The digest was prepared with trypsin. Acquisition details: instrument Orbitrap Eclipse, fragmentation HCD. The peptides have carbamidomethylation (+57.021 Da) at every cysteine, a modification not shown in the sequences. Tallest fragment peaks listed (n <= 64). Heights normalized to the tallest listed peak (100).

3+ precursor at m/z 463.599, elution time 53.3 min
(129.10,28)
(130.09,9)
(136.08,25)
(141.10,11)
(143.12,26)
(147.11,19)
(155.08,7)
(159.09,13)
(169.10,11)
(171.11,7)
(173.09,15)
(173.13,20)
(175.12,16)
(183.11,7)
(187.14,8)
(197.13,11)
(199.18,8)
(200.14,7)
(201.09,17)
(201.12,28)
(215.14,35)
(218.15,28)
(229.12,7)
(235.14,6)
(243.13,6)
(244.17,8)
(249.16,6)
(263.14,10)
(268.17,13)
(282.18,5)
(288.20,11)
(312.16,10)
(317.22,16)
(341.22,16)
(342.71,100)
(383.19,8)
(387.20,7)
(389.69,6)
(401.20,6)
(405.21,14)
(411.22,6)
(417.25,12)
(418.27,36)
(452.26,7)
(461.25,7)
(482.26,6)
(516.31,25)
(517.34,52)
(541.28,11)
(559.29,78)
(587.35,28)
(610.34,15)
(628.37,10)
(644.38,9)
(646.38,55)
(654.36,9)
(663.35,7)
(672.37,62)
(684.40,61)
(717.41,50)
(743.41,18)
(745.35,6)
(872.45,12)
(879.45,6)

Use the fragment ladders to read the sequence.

In neutral form, the 3+ precursor at m/z 463.599 has a mass of 1387.775 Da.

y series from the C-terminal end, starting value H2O + H+ (19.018):
y1 147.11: +128.09 = K
y2 218.15: +71.04 = A
y3 317.22: +99.07 = V
y4 418.27: +101.05 = T
y5 517.34: +99.07 = V
y6 646.38: +129.04 = E
y7 717.41: +71.03 = A
Beyond the last y ion, up to the whole peptide (MH+): 671.37 = an open gap

b ladder as read from the N-terminus, with a proton (1.007) as the base:
b ion 405.21: +404.20 = an open gap
b ion 559.29: +154.08 = a gap that may be G + P (this step gives no order)
b ion 672.37: +113.08 = L/I
b ion 743.41: +71.04 = A
b ion 872.45: +129.04 = E

Sequence with mass gaps: <gap 404.20><gap 154.08>LAEVTVAK. I and L are not distinguished.

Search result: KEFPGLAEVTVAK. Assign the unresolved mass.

KEF accounts for the 404.20 gap (calc. 404.206).
PG accounts for the 154.08 gap (calc. 154.074).
Whole peptide: calculated 1387.771 Da, measured 1387.775.

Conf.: high
Identified fragments: y1 = 147.11, y2 = 218.15, y3 = 317.22, y4 = 418.27, y5 = 517.34, y6 = 646.38, y7 = 717.41, b3 = 405.21, b5 = 559.29, b6 = 672.37, b7 = 743.41, b8 = 872.45, y1-18 = 129.10, y1-17 = 130.09, y2-18 = 200.14, y2-17 = 201.12, y6-18 = 628.37, b3-18 = 387.20, b5-18 = 541.28, b6-18 = 654.36, a6 = 644.38, internal GL-28 = 143.12, internal PG = 155.08, internal GL = 171.11, internal AE-28 = 173.09, internal AE = 201.09, internal EV = 229.12, internal PGL = 268.17, internal AEVT = 401.20